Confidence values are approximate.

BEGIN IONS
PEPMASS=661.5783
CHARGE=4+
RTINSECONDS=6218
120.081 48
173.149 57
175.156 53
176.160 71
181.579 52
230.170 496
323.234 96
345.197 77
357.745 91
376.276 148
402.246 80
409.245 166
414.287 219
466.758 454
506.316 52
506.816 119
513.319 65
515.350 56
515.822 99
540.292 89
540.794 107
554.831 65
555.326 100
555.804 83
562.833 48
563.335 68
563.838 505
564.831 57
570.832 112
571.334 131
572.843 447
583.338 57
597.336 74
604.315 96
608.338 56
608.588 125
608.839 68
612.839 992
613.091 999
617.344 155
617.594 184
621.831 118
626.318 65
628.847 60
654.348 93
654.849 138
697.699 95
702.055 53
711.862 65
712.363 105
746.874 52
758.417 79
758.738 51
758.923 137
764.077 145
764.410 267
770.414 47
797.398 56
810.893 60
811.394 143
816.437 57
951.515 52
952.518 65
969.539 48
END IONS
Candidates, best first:
1. (+229.16)-DK(+229.16)DDFIDDS(+79.97)EIS(+79.97)LRK(+229.16) (confidence 99%)
Calculated mass: 2642.2850 Da
Mass error: -0.4 ppm
Bond coverage: 8 of 14
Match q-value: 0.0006
Residues the ladder does not order: K2-D3, I6-D7, S9-S12, L13-R14
Explained peaks: 230.170 [tag ion], 466.758 [b4++], 414.287 [y5-H3PO4++], 409.245 [b3++], 376.276 [y1], 654.849 [b7++ iso1], 540.794 [b5++ iso1], 712.363 [b8++ iso1], 323.234 [y3++], 654.348 [b7++], 357.745 [y4-H3PO4++], 540.292 [b5++], 345.197 [b1], 711.862 [b8++], 810.893 [b10-H3PO4++], 515.350 [y2-NH3], 120.081 [Imm-F]

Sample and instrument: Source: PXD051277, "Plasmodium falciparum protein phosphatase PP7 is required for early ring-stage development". Species of origin: Plasmodium falciparum 3D7. Proteolysis: trypsin. Precursors were fragmented using HCD; instrument: Orbitrap Eclipse.